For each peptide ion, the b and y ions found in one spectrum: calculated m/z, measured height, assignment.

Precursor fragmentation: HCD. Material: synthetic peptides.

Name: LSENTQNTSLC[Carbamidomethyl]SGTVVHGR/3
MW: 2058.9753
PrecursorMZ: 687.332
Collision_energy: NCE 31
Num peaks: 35
175.119 517 y1
185.103 52 y3^2+
201.123 515 b2
232.140 531 y2
234.638 77 y4^2+
284.172 180 y5^2+
334.696 44 y6^2+
363.206 23 y7^2+
369.199 999 y3
406.722 90 y8^2+
444.209 122 b4
468.268 919 y4
486.738 185 y9^2+
543.280 154 y10^2+
545.257 134 b5
567.336 397 y5
586.796 101 y11^2+
637.320 213 y12^2+
668.384 85 y6
673.315 132 b6
694.341 293 y13^2+
725.405 506 y7
758.370 89 y14^2+
808.894 125 y15^2+
812.437 745 y8
865.916 26 y16^2+
930.437 85 y17^2+
943.439 15 b18^2+
972.468 912 y9
973.953 218 y18^2+
1085.552 301 y10
1172.584 317 y11
1273.632 74 y12
1387.675 163 y13
1515.733 10 y14

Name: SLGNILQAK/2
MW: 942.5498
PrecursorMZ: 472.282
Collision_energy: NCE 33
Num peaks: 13
147.113 197 y1
201.123 387 b2
218.150 165 y2
230.150 27 y4^2+
258.145 91 b3
346.208 245 y3
372.188 27 b4
459.293 396 y4
485.272 28 b5
572.377 156 y5
686.420 112 y6
726.414 105 b7
743.441 999 y7

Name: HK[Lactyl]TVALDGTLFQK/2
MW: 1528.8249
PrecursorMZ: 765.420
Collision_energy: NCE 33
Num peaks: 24
147.113 188 y1
275.171 142 y2
338.182 999 b2
419.227 43 b7^2+
422.240 283 y3
439.230 128 b3
498.261 33 b9^2+
535.324 91 y4
538.298 83 b4
546.308 21 y10^2+
609.336 156 b5
693.393 246 y6
722.420 123 b6
808.420 124 y7
837.446 113 b7
894.468 83 b8
921.504 111 y8
992.541 195 y9
995.516 175 b9
1091.609 190 y10
1108.600 119 b10
1192.657 463 y11
1255.668 109 b11
1392.773 134 y12

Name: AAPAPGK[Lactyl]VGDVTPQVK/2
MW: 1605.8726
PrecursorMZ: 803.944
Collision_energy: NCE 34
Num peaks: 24
143.081 31 b2
147.113 84 y1
240.134 468 b3
246.181 70 y2
311.171 175 b4
374.240 30 y3
408.224 16 b5
471.293 645 y4
571.824 33 y10^2+
572.340 177 y5
617.327 16 b13^2+
648.862 999 y12^2+
665.362 33 b7
671.409 164 y6
684.380 93 y13^2+
732.906 137 y14^2+
768.425 26 y15^2+
843.457 534 y8
942.525 427 y9
1142.642 69 y10
1199.663 183 y11
1296.716 664 y12
1367.753 79 y13
1464.806 25 y14

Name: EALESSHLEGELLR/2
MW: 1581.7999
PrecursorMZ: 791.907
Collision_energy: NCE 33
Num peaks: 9
175.119 999 y1
201.087 110 b2
288.203 161 y2
587.351 151 y5
716.394 214 y6
829.478 133 y7
966.537 136 y8
1140.601 389 y10
1269.643 610 y11

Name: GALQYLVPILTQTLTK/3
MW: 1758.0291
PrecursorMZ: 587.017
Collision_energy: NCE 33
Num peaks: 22
129.066 35 b2
147.113 54 y1
242.150 337 b3
248.160 145 y2
346.203 20 y6^2+
361.245 74 y3
370.208 78 b4
402.745 12 y7^2+
462.292 179 y4
507.813 270 y9^2+
533.272 182 b5
590.351 148 y5
646.356 198 b6
691.398 688 y6
745.424 208 b7
804.483 999 y7
842.477 37 b8
917.567 231 y8
955.561 36 b9
1014.619 662 y9
1113.688 44 y10
1226.772 15 y11

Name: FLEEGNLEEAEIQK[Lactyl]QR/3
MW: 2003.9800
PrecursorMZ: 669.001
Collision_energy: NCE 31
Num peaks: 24
175.119 569 y1
261.160 570 b2
303.178 335 y2
316.180 190 y4^2+
372.722 20 y5^2+
390.202 116 b3
503.294 715 y3
519.245 169 b4
576.266 32 b5
601.804 25 y9^2+
631.352 999 y4
690.309 86 b6
744.436 615 y5
803.393 202 b7
873.479 527 y6
932.436 115 b8
944.516 251 y7
1061.479 116 b9
1073.559 335 y8
1132.516 44 b10
1202.601 29 y9
1261.558 11 b11
1315.685 15 y10
1429.728 10 y11

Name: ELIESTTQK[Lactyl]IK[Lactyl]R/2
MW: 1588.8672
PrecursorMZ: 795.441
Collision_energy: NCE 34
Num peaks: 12
175.119 653 y1
243.134 853 b2
356.218 79 b3
375.235 295 y2
488.319 230 y3
688.435 278 y4
816.494 348 y5
917.541 514 y6
1018.589 504 y7
1105.621 999 y8
1234.664 890 y9
1347.748 344 y10

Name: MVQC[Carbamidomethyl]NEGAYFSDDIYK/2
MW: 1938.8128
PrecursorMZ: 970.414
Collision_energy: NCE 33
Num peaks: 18
147.113 314 y1
231.116 392 b2
310.176 869 y2
359.175 524 b3
423.260 339 y3
519.205 60 b4
538.287 431 y4
653.314 316 y5
740.346 803 y6
762.291 56 b6
887.415 816 y7
1050.478 999 y8
1053.413 48 b9
1121.515 387 y9
1178.536 983 y10
1307.579 363 y11
1421.622 480 y12
1581.653 350 y13

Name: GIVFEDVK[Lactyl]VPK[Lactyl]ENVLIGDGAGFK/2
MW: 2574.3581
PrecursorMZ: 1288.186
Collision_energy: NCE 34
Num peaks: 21
147.113 57 y1
171.113 154 b2
270.181 332 b3
294.181 42 y2
351.203 108 y3
417.250 52 b4
422.240 44 y4
479.261 260 y5
594.288 37 y6
651.310 468 y7
661.319 117 b6
760.388 100 b7
764.394 276 y8
877.478 234 y9
960.504 133 b8
976.546 45 y10
1090.589 97 y11
1219.632 92 y12
1516.801 999 y14
1615.869 175 y15
1815.985 50 y16

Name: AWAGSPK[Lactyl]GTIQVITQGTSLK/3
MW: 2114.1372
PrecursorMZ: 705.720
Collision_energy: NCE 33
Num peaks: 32
147.113 163 y1
258.124 696 b2
260.197 69 y2
329.161 111 b3
347.229 149 y3
367.706 31 y7^2+
385.695 24 b7^2+
386.182 57 b4
424.248 33 y8^2+
448.277 105 y4
464.730 21 b9^2+
473.214 146 b5
505.298 415 y5
521.272 21 b10^2+
633.357 238 y6
734.404 999 y7
741.901 25 b14^2+
770.383 82 b7
821.972 211 y15^2+
827.405 54 b8
834.441 27 b16^2+
847.488 853 y8
928.452 137 b9
946.557 575 y9
1022.557 49 y19^2+
1041.536 51 b10
1074.615 360 y10
1169.595 116 b11
1187.699 99 y11
1288.747 33 y12
1345.769 108 y13
1482.795 20 b14